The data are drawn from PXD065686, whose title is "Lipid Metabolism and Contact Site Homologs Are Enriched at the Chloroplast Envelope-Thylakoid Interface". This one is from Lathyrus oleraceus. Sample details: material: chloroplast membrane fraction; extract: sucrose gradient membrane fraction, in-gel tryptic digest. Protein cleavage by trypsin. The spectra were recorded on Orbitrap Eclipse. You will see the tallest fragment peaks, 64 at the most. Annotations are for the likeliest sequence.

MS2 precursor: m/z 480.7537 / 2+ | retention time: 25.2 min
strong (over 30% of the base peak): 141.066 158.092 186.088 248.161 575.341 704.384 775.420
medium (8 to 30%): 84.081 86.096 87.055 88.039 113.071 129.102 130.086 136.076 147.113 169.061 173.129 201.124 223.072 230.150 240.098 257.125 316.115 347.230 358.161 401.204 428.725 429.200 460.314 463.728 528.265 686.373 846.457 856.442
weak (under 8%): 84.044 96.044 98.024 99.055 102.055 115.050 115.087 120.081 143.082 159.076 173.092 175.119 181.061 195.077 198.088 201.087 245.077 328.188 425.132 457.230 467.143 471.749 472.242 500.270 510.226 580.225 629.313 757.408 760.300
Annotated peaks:
- 147.113: y1
- 248.161: y2
- 347.230: y3
- 460.314: y4
- 575.341: y5
- 704.384: y6
- 775.420: y7
- 846.457: y8
- 186.088: b2
- 257.125: b3
- 129.102: y1-H2O
- 130.086: y1-NH3
- 230.150: y2-H2O
- 686.373: y6-H2O
- 757.408: y7-H2O
- 169.061: b2-NH3
- 240.098: b3-NH3
- 87.055: a1
- 158.092: a2
- 471.749: p-H2O++
- 472.242: p-NH3++
- 115.087: internal AA-CO
- 143.082: internal AA
- 173.092: internal AE-CO
- 173.129: internal VT-CO
- 201.087: internal AE
- 201.124: internal VT
- 245.077: internal ED
- 316.115: internal AED
- 328.188: internal DLV
- 358.161: internal EDL
- 429.200: internal AEDL
- 457.230: internal EDLV
- 84.044: immonium E-H2O
- 84.081: immonium K-NH3
- 86.096: immonium L/I
- 88.039: immonium D
- 102.055: immonium E
Matches:
#1 NAAEDLVTK	confident
Modifications: none
Elemental formula: C40H69N11O16
Error: +0.5 ppm
Share of listed intensity explained: 74%
Cleavages seen: 8 of 8
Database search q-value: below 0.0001
Source protein: Uncharacterized protein (KIW84_074098, A0A9D4VSV0)
Residues: 1075-1083
Observed mass: 959.493 Da
Order not shown by the fragments: none